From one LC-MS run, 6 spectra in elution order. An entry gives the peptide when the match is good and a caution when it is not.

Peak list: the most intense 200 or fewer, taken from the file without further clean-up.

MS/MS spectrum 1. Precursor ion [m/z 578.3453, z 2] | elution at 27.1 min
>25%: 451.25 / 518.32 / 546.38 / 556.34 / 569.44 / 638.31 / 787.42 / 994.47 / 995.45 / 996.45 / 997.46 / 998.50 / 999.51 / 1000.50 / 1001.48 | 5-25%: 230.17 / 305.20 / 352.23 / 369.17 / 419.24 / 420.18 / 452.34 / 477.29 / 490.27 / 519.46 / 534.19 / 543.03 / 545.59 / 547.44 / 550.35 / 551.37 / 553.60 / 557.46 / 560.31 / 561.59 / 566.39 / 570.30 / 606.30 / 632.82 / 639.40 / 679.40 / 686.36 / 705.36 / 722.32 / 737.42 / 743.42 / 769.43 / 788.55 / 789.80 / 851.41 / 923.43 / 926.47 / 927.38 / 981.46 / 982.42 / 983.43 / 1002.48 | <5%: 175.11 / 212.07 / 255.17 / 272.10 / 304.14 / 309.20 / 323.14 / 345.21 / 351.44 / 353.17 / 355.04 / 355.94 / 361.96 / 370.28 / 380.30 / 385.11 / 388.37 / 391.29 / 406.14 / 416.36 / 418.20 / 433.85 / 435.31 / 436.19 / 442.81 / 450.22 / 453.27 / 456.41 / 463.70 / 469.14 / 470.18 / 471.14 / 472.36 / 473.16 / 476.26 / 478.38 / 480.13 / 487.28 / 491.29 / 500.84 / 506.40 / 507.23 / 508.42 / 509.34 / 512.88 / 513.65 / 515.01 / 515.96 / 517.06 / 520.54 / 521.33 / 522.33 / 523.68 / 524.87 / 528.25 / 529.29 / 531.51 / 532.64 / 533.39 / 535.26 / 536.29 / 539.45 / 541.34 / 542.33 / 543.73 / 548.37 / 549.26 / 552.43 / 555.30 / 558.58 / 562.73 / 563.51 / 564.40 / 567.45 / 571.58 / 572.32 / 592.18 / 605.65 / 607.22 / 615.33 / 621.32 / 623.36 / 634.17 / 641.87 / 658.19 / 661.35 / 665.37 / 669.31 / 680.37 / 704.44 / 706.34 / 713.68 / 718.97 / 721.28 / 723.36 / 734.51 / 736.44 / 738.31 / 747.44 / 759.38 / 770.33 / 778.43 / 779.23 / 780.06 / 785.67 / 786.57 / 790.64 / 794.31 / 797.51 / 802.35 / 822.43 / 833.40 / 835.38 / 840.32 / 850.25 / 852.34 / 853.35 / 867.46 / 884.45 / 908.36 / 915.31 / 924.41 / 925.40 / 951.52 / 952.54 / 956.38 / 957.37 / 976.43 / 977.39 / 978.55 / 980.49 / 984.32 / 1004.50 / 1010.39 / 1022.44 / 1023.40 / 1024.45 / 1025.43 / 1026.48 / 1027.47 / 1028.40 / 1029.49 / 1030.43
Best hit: [+304.2071]-NVPATPPR - 0.90
Precursor error: +2.4 ppm
Taxon: Homo sapiens
Stretches of unproven order: P3-A4
Marked peaks: 787.42: b5, 569.44: p-H2O++, 638.31: y6, 518.32: b2, 419.24: b1, 352.23: y3-NH3, 788.55: b5 M+1, 369.17: y3, 737.42: y7, 686.36: b4, 639.40: y6 M+1, 490.27: a2, 519.46: b2 M+1, 981.46: b7, 769.43: b5-H2O, 420.18: b1 M+1, 175.11: y1, 470.18: y4, 738.31: y7 M+1, 884.45: b6, 353.17: y3-NH3 M+1, 370.28: y3 M+1, 770.33: b5-H2O M+1, 471.14: y4 M+1

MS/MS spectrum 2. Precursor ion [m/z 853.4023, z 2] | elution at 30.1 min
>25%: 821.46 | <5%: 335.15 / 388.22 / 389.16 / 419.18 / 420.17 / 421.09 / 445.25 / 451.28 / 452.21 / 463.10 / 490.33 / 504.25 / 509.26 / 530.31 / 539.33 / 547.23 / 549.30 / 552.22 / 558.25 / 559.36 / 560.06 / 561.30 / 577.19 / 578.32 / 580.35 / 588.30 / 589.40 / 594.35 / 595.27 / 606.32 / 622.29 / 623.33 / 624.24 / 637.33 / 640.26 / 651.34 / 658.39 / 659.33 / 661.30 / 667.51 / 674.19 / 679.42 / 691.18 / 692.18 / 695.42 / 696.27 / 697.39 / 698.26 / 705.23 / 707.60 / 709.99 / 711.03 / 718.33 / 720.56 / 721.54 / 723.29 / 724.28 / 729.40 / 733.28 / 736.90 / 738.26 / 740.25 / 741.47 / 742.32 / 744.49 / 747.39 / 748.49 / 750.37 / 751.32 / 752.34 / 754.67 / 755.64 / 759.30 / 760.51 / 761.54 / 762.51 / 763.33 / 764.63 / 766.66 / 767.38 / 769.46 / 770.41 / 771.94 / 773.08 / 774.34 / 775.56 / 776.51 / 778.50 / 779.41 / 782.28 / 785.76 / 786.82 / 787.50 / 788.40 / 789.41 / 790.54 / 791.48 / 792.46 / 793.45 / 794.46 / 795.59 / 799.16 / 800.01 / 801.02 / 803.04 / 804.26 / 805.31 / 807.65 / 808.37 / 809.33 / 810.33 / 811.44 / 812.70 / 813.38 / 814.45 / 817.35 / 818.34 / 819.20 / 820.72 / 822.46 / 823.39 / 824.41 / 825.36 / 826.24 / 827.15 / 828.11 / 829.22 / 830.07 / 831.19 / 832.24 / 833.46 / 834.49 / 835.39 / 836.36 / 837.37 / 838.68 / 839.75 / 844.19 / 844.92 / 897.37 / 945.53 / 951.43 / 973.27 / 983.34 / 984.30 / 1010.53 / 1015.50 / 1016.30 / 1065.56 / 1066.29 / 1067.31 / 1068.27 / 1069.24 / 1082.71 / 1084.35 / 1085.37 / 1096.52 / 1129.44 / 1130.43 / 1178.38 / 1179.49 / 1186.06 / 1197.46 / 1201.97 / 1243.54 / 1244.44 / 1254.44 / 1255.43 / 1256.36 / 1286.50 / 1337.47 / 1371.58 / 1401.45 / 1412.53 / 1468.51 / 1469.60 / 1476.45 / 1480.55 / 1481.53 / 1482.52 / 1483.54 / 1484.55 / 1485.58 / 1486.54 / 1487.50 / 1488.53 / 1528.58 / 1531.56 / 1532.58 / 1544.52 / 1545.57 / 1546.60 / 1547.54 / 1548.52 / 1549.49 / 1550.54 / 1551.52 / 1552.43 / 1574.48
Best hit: [+304.2071]-M[+15.9949]GITEYNNQC[+57.0215]R - 0.90
Precursor error: +0.9 ppm
Taxon: Homo sapiens
Stretches of unproven order: M1-R11
Marked peaks: 835.39: b5-NH3

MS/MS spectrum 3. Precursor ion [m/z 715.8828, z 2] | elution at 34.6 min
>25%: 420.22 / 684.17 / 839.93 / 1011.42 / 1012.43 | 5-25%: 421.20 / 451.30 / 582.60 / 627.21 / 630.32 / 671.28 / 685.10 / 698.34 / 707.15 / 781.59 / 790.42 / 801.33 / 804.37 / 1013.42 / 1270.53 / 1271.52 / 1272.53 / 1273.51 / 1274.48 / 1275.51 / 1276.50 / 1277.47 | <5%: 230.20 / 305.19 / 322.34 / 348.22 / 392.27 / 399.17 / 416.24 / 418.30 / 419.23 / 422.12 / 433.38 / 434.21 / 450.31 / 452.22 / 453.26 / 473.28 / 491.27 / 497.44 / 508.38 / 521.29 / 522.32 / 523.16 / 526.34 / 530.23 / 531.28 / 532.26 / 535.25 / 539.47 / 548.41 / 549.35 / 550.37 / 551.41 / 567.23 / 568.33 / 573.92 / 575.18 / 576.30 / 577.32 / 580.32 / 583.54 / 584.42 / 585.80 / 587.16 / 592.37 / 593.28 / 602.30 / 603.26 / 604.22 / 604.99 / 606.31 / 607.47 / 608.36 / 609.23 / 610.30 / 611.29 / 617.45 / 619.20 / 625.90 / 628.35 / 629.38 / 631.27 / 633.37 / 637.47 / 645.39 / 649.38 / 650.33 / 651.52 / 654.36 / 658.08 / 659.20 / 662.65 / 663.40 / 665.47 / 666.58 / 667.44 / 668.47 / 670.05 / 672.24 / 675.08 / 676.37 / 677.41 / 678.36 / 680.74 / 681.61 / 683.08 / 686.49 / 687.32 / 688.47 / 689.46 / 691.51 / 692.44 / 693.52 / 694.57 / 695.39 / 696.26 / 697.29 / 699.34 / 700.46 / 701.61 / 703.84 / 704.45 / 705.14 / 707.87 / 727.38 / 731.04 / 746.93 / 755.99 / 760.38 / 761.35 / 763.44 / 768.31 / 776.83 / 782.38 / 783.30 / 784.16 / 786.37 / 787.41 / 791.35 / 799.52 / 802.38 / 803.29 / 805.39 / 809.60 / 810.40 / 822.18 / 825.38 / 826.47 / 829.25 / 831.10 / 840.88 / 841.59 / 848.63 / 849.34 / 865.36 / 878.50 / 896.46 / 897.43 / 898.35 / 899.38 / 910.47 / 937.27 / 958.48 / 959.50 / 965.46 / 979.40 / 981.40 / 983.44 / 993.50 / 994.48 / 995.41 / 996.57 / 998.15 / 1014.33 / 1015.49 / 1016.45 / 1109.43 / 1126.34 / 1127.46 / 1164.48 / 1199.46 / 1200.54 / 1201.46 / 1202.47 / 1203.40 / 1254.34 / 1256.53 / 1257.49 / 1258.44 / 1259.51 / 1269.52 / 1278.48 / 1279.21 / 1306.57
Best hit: [+304.2071]-DPLSSPGGPGSR - 0.98
Precursor error: +1.7 ppm
Taxon: Homo sapiens
Stretches of unproven order: P2-L3, P6-G8, P9-S11
Marked peaks: 1011.42: y11, 420.22: b1, 421.20: b1 M+1, 627.21: y7, 707.15: p-H2O++, 630.32: b3, 804.37: b5, 801.33: y9, 786.37: b5-H2O, 628.35: y7 M+1, 1015.49: b8, 805.39: b5 M+1, 802.38: y9 M+1, 787.41: b5-H2O M+1, 610.30: y7-NH3, 696.26: y8-H2O, 994.48: y11-NH3, 631.27: b3 M+1, 1016.45: b8 M+1, 1256.53: b11, 995.41: y11-NH3 M+1, 611.29: y7-NH3 M+1, 697.29: y8-H2O M+1

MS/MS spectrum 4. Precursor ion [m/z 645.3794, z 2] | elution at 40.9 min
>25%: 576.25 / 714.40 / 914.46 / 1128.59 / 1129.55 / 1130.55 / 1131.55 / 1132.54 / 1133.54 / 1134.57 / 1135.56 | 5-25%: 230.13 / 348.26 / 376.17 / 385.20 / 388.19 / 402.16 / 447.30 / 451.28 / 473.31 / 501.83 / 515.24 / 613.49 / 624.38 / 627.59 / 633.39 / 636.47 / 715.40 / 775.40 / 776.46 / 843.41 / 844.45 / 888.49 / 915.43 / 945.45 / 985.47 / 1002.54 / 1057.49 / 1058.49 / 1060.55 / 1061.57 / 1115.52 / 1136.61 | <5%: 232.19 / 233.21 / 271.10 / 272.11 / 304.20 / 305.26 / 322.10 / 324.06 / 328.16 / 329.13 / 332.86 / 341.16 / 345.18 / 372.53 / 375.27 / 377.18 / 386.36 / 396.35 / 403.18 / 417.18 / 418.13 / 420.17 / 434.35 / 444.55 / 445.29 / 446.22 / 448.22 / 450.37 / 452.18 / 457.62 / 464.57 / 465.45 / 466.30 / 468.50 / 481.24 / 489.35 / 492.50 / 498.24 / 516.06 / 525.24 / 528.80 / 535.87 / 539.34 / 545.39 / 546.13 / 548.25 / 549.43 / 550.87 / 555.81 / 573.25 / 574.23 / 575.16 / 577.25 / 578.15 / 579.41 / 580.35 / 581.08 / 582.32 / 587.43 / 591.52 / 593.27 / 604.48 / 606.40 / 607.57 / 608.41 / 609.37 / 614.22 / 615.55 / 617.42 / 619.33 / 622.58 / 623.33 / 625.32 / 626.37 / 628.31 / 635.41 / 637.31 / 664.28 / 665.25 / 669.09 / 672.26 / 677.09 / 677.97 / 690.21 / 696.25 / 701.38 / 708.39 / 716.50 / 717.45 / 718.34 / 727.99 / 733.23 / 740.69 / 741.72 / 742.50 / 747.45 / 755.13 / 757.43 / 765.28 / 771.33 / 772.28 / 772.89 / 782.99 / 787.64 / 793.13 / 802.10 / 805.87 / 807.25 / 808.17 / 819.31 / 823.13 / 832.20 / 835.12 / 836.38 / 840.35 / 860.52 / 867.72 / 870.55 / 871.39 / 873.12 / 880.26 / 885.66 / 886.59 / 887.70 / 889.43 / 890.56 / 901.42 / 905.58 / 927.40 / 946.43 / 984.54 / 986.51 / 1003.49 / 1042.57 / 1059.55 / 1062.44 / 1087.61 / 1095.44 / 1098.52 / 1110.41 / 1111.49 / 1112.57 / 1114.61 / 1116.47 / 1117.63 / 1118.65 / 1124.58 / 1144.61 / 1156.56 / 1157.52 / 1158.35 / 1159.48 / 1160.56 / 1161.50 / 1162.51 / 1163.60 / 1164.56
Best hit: [+304.2071]-AAEAQLGGLR - 0.99
Precursor error: +1.4 ppm
Taxon: Homo sapiens
Stretches of unproven order: A4-Q5
Marked peaks: 714.40: y7, 576.25: b3, 914.46: y9, 775.40: b5, 888.49: b6, 636.47: p-H2O++, 376.17: b1, 715.40: y7 M+1, 843.41: y8, 447.30: b2, 1115.52: b9, 1002.54: b8, 915.43: y9 M+1, 985.47: b8-NH3, 945.45: b7, 844.45: y8 M+1, 385.20: y4-NH3, 348.26: a1, 776.46: b5 M+1, 402.16: y4, 515.24: y5, 1116.47: b9 M+1, 577.25: b3 M+1, 548.25: a3, 498.24: y5-NH3, 1003.49: b8 M+1, 889.43: b6 M+1, 626.37: y6-NH3, 345.18: y3, 328.16: y3-NH3, 946.43: b7 M+1, 757.43: b5-H2O, 386.36: y4-NH3 M+1, 516.06: y5 M+1, 986.51: b8-NH3 M+1, 403.18: y4 M+1, 377.18: b1 M+1, 448.22: b2 M+1

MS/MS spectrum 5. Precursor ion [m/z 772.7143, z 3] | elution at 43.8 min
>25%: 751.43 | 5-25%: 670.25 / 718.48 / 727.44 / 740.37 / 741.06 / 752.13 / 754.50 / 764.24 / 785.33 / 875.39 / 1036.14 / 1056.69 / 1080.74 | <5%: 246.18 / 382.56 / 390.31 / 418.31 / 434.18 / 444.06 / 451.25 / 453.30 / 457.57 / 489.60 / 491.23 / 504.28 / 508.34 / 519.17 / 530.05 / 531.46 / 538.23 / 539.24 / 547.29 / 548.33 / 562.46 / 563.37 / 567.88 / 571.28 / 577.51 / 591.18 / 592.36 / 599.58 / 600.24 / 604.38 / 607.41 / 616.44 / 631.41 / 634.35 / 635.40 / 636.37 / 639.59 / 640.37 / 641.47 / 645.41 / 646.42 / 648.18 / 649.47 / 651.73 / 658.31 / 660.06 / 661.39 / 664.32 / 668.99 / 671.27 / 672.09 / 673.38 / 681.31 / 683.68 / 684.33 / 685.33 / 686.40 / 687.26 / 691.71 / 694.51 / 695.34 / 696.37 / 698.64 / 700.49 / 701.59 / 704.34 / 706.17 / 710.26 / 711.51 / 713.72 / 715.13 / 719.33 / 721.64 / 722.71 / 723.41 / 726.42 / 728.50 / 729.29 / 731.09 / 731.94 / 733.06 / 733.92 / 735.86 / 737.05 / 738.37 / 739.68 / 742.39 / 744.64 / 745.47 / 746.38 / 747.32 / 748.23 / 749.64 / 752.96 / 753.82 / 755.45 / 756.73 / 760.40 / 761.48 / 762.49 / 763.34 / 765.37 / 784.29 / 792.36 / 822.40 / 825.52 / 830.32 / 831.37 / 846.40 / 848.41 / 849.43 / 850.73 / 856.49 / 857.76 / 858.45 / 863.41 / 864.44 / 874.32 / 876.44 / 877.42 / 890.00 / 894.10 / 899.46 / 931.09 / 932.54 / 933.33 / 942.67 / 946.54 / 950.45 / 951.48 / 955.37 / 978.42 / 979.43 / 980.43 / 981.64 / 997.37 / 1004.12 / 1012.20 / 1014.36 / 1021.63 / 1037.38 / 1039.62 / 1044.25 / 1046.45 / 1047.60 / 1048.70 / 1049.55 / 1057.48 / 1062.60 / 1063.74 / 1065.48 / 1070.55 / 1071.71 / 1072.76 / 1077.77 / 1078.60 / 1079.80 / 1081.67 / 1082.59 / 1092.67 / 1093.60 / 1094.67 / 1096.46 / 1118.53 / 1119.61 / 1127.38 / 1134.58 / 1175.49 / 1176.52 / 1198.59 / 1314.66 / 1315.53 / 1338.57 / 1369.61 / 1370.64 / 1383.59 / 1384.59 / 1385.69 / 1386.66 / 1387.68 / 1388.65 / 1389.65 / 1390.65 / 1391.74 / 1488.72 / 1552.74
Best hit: [+304.2071]-RPM[+15.9949]SGEYGPASVPEYEAR - 0.99
Precursor error: +1.5 ppm
Taxon: Homo sapiens
Stretches of unproven order: R1-E6, Y7-S11, P13-E14, Y15-E16, A17-R18
Marked peaks: 764.24: y6, 670.25: y12++, 727.44: b11++, 1036.14: b16++, 890.00: b14++, 538.23: y4, 765.37: y6 M+1, 539.24: y4 M+1

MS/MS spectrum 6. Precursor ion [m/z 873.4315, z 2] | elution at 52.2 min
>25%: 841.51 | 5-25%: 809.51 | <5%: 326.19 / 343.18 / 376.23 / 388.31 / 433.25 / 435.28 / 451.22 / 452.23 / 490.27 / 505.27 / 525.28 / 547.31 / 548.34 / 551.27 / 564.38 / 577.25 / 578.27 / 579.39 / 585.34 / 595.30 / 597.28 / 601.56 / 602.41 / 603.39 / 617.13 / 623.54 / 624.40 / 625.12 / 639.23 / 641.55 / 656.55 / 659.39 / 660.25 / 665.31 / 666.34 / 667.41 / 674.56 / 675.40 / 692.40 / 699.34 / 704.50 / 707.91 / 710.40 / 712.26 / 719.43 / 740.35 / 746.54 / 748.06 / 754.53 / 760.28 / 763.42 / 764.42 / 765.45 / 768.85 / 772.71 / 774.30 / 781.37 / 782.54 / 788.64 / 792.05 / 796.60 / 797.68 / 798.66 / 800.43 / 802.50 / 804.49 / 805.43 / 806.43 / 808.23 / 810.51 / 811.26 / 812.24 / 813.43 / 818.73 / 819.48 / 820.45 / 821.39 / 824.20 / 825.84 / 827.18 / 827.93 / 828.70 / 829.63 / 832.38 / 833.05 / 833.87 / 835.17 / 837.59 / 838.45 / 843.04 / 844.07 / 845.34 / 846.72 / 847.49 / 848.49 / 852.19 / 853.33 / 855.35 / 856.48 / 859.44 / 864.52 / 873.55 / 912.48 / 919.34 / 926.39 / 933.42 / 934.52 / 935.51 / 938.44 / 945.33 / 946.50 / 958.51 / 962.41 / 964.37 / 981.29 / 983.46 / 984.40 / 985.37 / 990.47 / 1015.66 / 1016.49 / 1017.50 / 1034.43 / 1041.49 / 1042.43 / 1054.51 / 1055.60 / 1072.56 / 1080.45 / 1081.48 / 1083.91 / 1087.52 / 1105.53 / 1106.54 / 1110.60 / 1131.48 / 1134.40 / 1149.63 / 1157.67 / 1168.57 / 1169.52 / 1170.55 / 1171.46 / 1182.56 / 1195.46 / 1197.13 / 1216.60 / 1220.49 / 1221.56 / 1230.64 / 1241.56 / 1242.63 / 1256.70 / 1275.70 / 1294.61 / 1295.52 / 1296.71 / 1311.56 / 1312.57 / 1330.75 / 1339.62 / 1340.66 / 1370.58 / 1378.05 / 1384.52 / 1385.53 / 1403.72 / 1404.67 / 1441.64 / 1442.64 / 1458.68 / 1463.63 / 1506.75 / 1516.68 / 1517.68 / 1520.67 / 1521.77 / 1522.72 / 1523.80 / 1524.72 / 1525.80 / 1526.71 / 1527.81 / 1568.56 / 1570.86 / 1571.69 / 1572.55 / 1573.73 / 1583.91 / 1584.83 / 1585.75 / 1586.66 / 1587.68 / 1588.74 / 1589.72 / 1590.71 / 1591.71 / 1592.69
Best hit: [+304.2071]-M[+15.9949]VDM[+15.9949]LQDSFPAR - 0.60
Marked peaks: 577.25: y5, 1169.52: b7, 1080.45: y9, 1170.55: b7 M+1, 1081.48: y9 M+1, 578.27: y5 M+1

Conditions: Taxonomy: Homo sapiens. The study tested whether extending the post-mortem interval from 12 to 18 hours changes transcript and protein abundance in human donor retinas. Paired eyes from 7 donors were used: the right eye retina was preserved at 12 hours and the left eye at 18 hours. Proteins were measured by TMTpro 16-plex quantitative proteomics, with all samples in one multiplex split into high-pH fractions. Sample conditions: material: retina (macular punch inferior to fovea); mixed in multiplex: post-mortem interval 12 h and 18 h, 7 donors; fraction: high pH fraction 20% acetonitrile. Digestion enzyme: trypsin. Setup: Orbitrap Eclipse, CID. Low-resolution MS/MS; allow 0.5 m/z on fragment masses.